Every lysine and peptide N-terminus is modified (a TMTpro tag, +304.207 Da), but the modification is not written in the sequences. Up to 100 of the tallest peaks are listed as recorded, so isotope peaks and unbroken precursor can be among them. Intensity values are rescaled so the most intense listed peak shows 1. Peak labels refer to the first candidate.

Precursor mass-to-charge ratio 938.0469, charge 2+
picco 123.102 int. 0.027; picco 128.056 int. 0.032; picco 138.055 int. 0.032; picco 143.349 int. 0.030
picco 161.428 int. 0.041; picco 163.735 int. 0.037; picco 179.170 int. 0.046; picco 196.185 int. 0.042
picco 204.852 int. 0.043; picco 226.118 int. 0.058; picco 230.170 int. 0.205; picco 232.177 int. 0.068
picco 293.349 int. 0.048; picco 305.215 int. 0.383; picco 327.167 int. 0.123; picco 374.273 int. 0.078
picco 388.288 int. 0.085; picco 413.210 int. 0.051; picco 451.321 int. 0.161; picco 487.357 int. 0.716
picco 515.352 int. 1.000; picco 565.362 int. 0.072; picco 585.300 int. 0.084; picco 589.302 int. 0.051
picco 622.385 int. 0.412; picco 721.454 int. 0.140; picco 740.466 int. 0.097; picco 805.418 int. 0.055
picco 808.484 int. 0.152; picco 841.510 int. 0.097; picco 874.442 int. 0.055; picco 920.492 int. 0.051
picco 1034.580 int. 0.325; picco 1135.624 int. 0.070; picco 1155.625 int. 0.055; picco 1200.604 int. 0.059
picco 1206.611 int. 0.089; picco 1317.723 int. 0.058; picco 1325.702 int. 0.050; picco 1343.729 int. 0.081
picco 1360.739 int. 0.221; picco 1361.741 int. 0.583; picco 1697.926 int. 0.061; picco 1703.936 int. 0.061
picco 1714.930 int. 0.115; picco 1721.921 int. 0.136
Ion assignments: 451.321 y1, 565.362 y2, 622.385 y3, 721.454 y4, 808.484 y5, 1034.580 y7, 1135.624 y8, 1360.739 y10, 515.352 b2, 740.466 b4, 841.510 b5, 374.273 a1, 487.357 a2, 226.118 int PQ, 327.167 int PQT, 305.215 whole tag
Candidate: PIPQTPESVGNK
Certainty: high, 99%
Alternatives: none in contention
Monoisotopic mass: 1874.0759 Da; Mass error: +1.8 ppm; Explained intensity: 63%; Bond coverage: 8 of 11; Species: Mus musculus; Observed mass: 1874.079 Da

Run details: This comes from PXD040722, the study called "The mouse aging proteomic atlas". Source species: Mus musculus. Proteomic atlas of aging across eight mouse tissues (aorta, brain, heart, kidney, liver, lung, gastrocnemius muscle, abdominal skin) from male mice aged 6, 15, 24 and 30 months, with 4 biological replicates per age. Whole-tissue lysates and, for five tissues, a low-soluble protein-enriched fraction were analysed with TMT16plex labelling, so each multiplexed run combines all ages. Experimental condition: strain: C57BL/6J; genotype: wild type; mixed in run: ages 6, 15, 24 and 30 months. Proteins were digested with trypsin. The mass spectrometer was Orbitrap Fusion Lumos.